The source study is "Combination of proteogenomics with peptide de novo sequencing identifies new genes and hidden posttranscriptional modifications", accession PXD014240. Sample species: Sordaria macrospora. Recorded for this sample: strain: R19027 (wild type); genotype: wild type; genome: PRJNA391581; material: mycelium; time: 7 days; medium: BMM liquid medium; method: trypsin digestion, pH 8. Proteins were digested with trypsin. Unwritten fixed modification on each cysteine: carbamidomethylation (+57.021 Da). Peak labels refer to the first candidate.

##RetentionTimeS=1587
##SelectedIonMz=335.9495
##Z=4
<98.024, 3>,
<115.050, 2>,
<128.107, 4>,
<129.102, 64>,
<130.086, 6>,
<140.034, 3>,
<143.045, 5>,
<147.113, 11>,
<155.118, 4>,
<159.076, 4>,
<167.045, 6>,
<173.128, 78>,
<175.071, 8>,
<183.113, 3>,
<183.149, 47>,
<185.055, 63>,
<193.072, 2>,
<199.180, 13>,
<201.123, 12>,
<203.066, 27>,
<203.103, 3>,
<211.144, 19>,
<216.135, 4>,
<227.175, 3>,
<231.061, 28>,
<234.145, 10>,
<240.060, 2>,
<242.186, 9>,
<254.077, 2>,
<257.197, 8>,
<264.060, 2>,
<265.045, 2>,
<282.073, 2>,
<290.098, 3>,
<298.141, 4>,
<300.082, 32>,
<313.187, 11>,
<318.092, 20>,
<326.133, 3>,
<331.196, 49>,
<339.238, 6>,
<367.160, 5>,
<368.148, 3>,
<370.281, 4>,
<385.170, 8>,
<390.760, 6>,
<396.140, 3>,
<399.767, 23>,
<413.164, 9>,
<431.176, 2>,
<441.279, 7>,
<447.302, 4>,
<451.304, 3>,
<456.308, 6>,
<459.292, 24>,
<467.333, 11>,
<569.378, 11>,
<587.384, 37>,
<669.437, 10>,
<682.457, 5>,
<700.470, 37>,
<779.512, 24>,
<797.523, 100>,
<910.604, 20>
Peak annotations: 147.113 (y(1) +K), 234.145 (y(2) +S), 331.196 (y(3) +P), 459.292 (y(4) +K), 587.384 (y(5) +K), 700.470 (y(6) +L), 797.523 (y(7) +P), 910.604 (y(8) +L), 231.061 (b(2) +DD), 318.092 (b(3) +S), 431.176 (b(4) +I), 129.102 (y(1)-H2O), 130.086 (y(1)-NH3), 216.135 (y(2)-H2O), 313.187 (y(3)-H2O), 441.279 (y(4)-H2O), 569.378 (y(5)-H2O), 682.457 (y(6)-H2O), 779.512 (y(7)-H2O), 300.082 (b(3)-H2O), 413.164 (b(4)-H2O), 203.066 (a(2)), 290.098 (a(3)), 173.128 (internal-SI-CO), 183.113 (internal-SI-H2O), 183.149 (internal-LP-CO), 199.180 (internal-IL-CO), 201.123 (internal-SI), 211.144 (internal-LP), 227.175 (internal-IL), 242.186 (internal-LK), 257.197 (internal-KK), 339.238 (internal-PLK), 370.281 (internal-LKK), 467.333 (internal-PLKK)
Proposed peptide: DDSILPLKKPSK, high, 99%
Chemical formula: C60H105N15O19; Precursor error: -1.7 ppm; Matched intensity: 79%; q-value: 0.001; Source protein: Beta-glucosidase cel3A (SMACR_05638, A0A8S8ZIP8); Protein positions: 361-372; Measured neutral mass: 1339.769 Da; Termini: one end was not made by the enzyme; Order not fixed by the main ion series: none